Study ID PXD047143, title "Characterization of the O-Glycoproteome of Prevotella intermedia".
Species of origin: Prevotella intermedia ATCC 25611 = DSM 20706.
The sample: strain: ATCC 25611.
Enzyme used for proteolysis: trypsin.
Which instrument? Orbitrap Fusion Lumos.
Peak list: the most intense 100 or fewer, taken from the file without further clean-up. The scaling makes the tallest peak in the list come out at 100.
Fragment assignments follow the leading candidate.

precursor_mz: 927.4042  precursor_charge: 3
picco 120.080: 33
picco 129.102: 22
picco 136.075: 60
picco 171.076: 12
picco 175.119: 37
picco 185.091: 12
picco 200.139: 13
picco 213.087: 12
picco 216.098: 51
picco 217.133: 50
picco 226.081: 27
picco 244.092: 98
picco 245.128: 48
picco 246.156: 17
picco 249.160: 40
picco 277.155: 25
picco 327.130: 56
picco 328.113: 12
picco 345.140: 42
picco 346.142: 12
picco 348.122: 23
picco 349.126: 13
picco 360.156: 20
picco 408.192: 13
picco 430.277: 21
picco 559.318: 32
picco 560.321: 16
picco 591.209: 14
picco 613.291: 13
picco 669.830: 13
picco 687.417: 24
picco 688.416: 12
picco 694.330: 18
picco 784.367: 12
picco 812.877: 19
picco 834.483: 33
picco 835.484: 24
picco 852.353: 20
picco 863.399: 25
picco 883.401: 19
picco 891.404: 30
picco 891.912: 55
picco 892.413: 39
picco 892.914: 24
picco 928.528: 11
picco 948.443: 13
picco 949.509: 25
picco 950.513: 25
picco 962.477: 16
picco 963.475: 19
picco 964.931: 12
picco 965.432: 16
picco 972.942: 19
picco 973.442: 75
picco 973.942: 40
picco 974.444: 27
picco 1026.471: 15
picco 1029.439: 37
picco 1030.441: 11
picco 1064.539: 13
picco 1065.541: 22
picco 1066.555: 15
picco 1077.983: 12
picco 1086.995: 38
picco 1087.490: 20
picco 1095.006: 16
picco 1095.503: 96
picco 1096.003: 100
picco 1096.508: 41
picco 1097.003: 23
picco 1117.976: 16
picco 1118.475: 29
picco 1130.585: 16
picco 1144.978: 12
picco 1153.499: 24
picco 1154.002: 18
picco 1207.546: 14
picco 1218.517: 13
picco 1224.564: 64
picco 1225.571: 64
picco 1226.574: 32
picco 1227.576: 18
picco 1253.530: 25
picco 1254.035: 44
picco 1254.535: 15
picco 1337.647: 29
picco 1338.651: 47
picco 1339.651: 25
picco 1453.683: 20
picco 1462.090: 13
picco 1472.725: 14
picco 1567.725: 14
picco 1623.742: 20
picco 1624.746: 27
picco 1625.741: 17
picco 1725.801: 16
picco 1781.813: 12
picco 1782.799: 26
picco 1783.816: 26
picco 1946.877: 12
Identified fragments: 175.119 -> y1; 246.156 -> y2; 430.277 -> y4; 559.318 -> y5; 687.417 -> y6; 834.483 -> y7; 949.509 -> y8; 1064.539 -> y9; 1224.564 -> y10; 1337.647 -> y11; 1567.725 -> y13; 784.367 -> y13++; 1624.746 -> y14; 812.877 -> y14++; 1725.801 -> y15; 863.399 -> y15++; 1782.799 -> y16; 891.912 -> y16++; 973.442 -> y17++; 1095.503 -> y19++; 1218.517 -> y21++; 244.092 -> b2; 345.140 -> b3; 591.209 -> b5; 1207.546 -> y10-NH3; 883.401 -> y16-NH3++; 1086.995 -> y19-NH3++; 226.081 -> b2-H2O; 327.130 -> b3-H2O; 328.113 -> b3-NH3; 216.098 -> a2; 185.091 -> internal DP-CO; 213.087 -> internal DP; 217.133 -> internal PF-CO; 245.128 -> internal PF; 348.122 -> internal TMD; 360.156 -> internal DPF; 408.192 -> internal PFY; 120.080 -> immonium F; 136.075 -> immonium Y; 346.142 -> b3 iso1; 560.321 -> y5 iso1; 688.416 -> y6 iso1; 835.484 -> y7 iso1; 892.413 -> y16++ iso1; 892.914 -> y16++ iso2; 950.513 -> y8 iso1; 973.942 -> y17++ iso1; 974.444 -> y17++ iso2; 1087.490 -> y19-NH3++ iso1; 1096.003 -> y19++ iso1; 1096.508 -> y19++ iso2; 1097.003 -> y19++ iso3; 1225.571 -> y10 iso1; 1226.574 -> y10 iso2; 1227.576 -> y10 iso3; 1338.651 -> y11 iso1; 1339.651 -> y11 iso2; 1625.741 -> y14 iso1; 1783.816 -> y16 iso1
Call: NETMDPFYGTGDDIC[+57.0215]DDFKEALAR, 90%
Modified residues: carbamidomethylation on C15; Molecular formula: C118H174N30O44S2; Precursor error: +6.0 ppm; Matched intensity: 72%; Bonds covered: 18 of 23; Protein: Hemin-binding protein (CUB97_01420, A0A2M8M762); Protein's organism: Prevotella intermedia